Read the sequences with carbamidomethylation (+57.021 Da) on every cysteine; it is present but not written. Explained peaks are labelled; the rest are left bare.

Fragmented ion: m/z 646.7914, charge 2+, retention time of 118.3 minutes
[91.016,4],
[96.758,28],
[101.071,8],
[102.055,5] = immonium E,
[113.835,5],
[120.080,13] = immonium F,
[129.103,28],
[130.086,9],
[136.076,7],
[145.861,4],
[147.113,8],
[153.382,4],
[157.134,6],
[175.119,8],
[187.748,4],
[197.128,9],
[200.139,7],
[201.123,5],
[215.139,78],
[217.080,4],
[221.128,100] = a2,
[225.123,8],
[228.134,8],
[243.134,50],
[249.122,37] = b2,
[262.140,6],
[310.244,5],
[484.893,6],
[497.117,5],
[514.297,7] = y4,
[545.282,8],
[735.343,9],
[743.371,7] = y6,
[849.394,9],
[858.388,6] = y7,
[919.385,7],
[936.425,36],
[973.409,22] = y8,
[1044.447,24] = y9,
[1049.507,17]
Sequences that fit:
- TFADDNDERPI (confident, 99%)
Mods: none; Molecular formula: C54H81N15O22; Precursor error: +0.1 ppm; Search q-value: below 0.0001; Precursor neutral mass: 1291.568 Da; Stretches of unproven order: T1-F2, N6-D7, E8-I11

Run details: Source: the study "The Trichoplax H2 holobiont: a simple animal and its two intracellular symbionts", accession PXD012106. The origin of the sample is Trichoplax sp. H2. Sample conditions: material: whole animals. The protease here was trypsin. Acquisition: HCD on Q Exactive.